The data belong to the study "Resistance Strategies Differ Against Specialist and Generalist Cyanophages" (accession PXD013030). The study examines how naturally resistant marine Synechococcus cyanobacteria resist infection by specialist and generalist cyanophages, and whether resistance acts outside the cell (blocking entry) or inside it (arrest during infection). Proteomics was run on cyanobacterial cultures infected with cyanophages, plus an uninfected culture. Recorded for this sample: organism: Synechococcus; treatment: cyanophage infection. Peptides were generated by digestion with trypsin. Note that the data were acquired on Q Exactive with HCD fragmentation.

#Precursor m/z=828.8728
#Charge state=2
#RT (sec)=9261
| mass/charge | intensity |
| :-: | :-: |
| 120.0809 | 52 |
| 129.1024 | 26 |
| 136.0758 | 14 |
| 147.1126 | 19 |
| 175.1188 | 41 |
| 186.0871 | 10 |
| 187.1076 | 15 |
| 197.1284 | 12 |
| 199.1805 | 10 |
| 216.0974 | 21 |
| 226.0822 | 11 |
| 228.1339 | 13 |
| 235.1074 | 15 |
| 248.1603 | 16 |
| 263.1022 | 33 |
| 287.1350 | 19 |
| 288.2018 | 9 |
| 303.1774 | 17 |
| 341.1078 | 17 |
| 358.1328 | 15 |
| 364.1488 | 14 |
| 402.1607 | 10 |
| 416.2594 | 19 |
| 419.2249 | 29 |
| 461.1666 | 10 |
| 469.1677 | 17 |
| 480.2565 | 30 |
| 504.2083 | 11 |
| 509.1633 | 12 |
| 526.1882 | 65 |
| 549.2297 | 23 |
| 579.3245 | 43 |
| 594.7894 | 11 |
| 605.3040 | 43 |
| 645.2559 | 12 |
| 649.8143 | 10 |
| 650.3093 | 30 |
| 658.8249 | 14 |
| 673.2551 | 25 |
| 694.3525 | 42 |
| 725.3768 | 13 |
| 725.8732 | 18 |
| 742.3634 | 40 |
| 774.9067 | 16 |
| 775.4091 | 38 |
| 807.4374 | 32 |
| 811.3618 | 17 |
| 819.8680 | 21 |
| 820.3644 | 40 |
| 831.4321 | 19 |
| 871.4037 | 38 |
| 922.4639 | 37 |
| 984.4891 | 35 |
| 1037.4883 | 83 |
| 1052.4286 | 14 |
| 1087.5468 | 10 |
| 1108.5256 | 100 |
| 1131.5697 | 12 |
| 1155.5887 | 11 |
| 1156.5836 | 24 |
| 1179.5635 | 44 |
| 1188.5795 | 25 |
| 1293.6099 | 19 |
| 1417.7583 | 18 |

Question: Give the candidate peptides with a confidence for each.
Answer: (pyro)-QNDQGFLEHWGNTK (very strong)

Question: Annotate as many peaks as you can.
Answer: 120.0809 (F immonium), 129.1024 (y1-H2O), 147.1126 (y1), 226.0822 (b2), 248.1603 (y2), 341.1078 (b3), 358.1328 (internal-NDQ), 419.2249 (y4), 469.1677 (b4), 509.1633 (b5-NH3), 526.1882 (b5), 594.7894 (y10²⁺), 605.3040 (y5), 649.8143 (y11-H2O²⁺), 650.3093 (y11-NH3²⁺), 658.8249 (y11²⁺), 673.2551 (b6), 742.3634 (y6), 819.8680 (precursor-H2O²⁺), 820.3644 (precursor-NH3²⁺), 871.4037 (y7), 984.4891 (y8), 1188.5795 (y10)